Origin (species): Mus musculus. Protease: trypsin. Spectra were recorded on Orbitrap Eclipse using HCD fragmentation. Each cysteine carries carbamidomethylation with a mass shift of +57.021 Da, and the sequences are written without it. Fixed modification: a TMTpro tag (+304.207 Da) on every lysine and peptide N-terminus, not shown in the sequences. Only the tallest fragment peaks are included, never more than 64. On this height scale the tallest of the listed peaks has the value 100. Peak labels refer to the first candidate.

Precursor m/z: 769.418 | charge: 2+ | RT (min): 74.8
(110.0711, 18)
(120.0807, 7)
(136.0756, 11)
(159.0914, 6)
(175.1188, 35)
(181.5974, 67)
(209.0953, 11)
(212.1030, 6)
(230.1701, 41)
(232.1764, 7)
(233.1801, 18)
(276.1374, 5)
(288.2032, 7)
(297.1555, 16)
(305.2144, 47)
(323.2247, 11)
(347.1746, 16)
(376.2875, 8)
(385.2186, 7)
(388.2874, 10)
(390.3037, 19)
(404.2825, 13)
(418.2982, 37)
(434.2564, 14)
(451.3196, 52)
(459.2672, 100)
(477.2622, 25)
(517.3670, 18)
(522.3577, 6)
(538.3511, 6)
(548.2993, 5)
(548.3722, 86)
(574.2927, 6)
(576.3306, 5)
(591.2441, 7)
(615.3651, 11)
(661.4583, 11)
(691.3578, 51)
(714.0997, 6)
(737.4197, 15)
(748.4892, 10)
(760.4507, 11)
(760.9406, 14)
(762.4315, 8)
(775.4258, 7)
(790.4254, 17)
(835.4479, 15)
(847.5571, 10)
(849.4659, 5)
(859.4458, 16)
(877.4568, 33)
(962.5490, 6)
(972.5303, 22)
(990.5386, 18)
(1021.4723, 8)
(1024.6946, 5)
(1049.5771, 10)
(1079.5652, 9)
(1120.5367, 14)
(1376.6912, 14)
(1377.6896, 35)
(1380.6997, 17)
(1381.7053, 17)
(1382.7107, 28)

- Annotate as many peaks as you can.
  {"y1": 175.12, "y2": 288.20, "y4": 459.27, "y5": 574.29, "y9": 1021.47, "y10": 1120.54, "b1": 418.30, "b2": 517.37, "b7": 1079.57, "y3-17": 385.22, "b5-18": 760.45, "a1": 390.30, "W immonium": 159.09, "intact tag": 305.21}

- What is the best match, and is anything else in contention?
  IVSSSWDGNLR
Confidence: high

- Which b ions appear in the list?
  b1, b2 and b7.

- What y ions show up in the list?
  y1, y2, y4, y5, y9 and y10.

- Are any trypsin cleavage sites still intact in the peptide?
  There are none.

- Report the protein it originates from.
  DDB1- and CUL4-associated factor 11 (Dcaf11, Q91VU6), residues 498 to 508.